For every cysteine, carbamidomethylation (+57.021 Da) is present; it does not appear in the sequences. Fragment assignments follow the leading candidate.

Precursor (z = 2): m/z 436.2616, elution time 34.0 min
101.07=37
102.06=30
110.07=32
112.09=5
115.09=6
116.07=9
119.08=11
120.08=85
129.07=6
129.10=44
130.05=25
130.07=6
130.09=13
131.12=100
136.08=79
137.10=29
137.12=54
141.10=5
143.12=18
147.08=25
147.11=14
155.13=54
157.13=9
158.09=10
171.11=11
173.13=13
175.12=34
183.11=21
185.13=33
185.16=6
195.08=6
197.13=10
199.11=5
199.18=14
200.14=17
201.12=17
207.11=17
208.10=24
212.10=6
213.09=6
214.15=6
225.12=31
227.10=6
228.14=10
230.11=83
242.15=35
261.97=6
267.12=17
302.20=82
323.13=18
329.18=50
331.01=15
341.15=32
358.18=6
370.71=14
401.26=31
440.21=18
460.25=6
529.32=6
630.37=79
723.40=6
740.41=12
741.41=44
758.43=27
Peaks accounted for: y1 +K[+8.0142] at 155.13, y2 +F at 302.20, y3 +V at 401.26, y4 +Q at 529.32, y5 +T at 630.37, y6 +Q at 758.43, b2 +LQ at 242.15, y1-H2O at 137.12, y6-NH3 at 741.41, y6-H2O(2+) at 370.71, b2-NH3 at 225.12, a2 at 214.15, internal TQV at 329.18, internal QTQ at 358.18, Q immonium at 101.07, F immonium at 120.08
Call: LQTQVFK[+8.0142]
Posterior probability: 0.99
Modified residues: a heavy SILAC label on K7
Precursor error: +3.7 ppm
Backbone bonds with an ion: 6 of 6
Protein: Small ribosomal subunit protein uS4 (RPS9, P46781)
Location: 110-116
Measured neutral mass: 870.509 Da
Order taken from the database: none

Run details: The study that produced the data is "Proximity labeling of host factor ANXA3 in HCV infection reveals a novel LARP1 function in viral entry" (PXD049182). The study looks for host proteins near annexin A3 (ANXA3) in hepatitis C virus-infected hepatoma cells, using BioID2 proximity labeling with SILAC quantification. ANXA3-BioID2 or BioID2-only cells, HCV-infected or uninfected, were biotin-labeled. Sample conditions: organism: Homo sapiens; hepatitis C virus; strain: Huh7.5; material: cell lysate streptavidin pull-down; extract: biotinylated proteins, streptavidin enrichment, in-gel trypsin digest. Proteins were digested with trypsin. Instrument: Q Exactive; fragmentation: HCD.